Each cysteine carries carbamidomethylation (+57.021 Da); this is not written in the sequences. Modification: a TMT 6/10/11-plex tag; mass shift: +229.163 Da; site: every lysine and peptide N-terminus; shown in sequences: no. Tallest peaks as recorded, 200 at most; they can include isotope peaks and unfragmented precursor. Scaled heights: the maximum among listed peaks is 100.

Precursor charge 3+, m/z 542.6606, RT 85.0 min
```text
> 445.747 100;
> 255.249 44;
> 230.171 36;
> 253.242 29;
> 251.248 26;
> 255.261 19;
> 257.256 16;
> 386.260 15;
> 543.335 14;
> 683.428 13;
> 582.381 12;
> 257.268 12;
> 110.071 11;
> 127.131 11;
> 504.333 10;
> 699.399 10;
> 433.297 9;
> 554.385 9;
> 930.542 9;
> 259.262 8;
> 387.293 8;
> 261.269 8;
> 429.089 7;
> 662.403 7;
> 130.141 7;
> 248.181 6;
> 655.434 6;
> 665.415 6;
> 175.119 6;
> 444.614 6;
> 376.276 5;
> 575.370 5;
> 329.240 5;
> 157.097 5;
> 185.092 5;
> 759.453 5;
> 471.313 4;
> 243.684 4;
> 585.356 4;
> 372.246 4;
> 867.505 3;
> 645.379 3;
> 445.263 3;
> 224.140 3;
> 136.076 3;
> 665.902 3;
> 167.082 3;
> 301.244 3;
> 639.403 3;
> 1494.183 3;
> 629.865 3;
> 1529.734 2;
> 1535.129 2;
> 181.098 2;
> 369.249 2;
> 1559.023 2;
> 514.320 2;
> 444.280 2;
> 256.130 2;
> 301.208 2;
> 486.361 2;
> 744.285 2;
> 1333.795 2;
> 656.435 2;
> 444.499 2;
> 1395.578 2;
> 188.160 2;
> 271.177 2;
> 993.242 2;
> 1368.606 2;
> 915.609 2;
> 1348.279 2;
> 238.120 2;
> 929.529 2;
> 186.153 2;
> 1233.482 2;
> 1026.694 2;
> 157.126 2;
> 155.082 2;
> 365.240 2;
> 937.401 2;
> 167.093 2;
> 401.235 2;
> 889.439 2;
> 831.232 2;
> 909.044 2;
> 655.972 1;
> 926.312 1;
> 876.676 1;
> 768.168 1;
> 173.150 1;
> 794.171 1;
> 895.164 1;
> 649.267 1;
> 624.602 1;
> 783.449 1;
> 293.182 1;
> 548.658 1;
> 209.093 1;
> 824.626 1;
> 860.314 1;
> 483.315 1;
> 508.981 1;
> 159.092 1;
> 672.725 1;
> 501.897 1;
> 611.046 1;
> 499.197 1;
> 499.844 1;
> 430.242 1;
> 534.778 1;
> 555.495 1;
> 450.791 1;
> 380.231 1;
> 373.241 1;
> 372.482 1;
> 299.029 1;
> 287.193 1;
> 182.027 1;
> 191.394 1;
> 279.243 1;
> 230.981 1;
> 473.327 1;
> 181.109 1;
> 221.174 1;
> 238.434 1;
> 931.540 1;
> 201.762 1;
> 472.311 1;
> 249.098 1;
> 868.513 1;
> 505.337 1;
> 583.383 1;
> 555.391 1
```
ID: VGPVTPSPSAAGK (prob. 0.99)
Mods: only the fixed ones | Calculated monoisotopic mass: 1624.9554 Da | Precursor error: +2.8 ppm | Matched intensity: 26% | Backbone bonds with an ion: 11 of 12 | Organism: Cyprinodon variegatus | Observed mass: 1624.960 Da | Order taken from the database: P6-S7
Fragment ions:
127.131  reporter ion
130.141  reporter ion
230.171  intact tag
301.244  a_1
329.240  b_1
376.276  y_1
380.231  y_6++
386.260  b_2
433.297  y_2
483.315  b_3
504.333  y_3
505.337  y_3 iso1
554.385  a_4
555.391  a_4 iso1
575.370  y_4
582.381  b_4
583.383  b_4 iso1
645.379  y_5-NH3
655.434  a_5
656.435  a_5 iso1
662.403  y_5
665.415  b_5-H2O
683.428  b_5
759.453  y_6
867.505  b_7
868.513  b_7 iso1

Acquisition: Sampled organism(s): Cyprinodon variegatus. Recorded for this sample: run type: fraction series; material: liver; sex: male; TMT mix: 5 ethinyl estradiol 100 ng/L pools and 5 solvent control (DMSO) pools; time: 7 days exposure. Protein cleavage by trypsin. MS used: LTQ Orbitrap Elite.